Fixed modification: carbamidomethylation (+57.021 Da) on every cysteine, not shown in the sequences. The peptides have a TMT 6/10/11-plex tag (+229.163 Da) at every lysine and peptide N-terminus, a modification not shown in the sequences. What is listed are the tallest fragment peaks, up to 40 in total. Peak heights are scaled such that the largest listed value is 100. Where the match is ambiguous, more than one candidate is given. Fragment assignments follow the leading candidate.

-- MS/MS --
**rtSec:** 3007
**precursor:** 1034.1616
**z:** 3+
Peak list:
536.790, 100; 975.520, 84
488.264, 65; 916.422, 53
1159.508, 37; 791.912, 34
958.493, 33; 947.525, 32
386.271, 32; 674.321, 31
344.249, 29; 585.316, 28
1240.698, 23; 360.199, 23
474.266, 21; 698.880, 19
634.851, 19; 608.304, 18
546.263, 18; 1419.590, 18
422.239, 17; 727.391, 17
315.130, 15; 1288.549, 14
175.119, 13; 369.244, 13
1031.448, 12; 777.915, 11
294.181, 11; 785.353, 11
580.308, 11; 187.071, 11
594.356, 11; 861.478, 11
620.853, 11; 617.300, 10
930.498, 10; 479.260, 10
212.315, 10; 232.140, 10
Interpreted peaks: {"y1": 175.119, "y2": 232.140, "y3": 360.199, "y5": 546.263, "y6": 617.300, "y7": 674.321, "y9": 916.422, "y10": 1031.448, "y12": 1159.508, "y13": 1288.549, "y14": 1419.590, "b1": 386.271, "b5": 861.478, "b6": 975.520, "b6++": 488.264, "b7++": 536.790, "b8++": 585.316, "b9++": 634.851, "b10++": 698.880, "b11++": 727.391, "b12++": 791.912, "y8-NH3": 785.353, "b3-NH3": 594.356, "b5-H2O++": 422.239, "b6-NH3": 958.493, "b6-H2O++": 479.260, "a6": 947.525, "int. GE": 187.071, "int. PPV": 294.181, "int. QGE": 315.130, "int. PPVQGE": 608.304}
Best candidate: RPQYSNPPVQGEVMEGADNQGAGEQGR 99%
Modifications: only the fixed ones
Molecular formula: C125[13C]4H203N40[15N]O46S
Calculated mass: 3099.4631 Da
Bond coverage: 20 of 26
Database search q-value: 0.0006
Species: Mus musculus
Precursor neutral mass: 3099.463 Da
Order taken from the database: P2-S5, G16-A17, N19-Q20, G23-E24

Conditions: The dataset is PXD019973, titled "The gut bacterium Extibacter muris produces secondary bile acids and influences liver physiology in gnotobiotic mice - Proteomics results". The sample originates from Mus musculus. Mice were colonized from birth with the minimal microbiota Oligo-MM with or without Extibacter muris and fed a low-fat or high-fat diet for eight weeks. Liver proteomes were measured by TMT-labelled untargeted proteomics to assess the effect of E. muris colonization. The protease here was trypsin. The spectra were recorded on Q Exactive HF.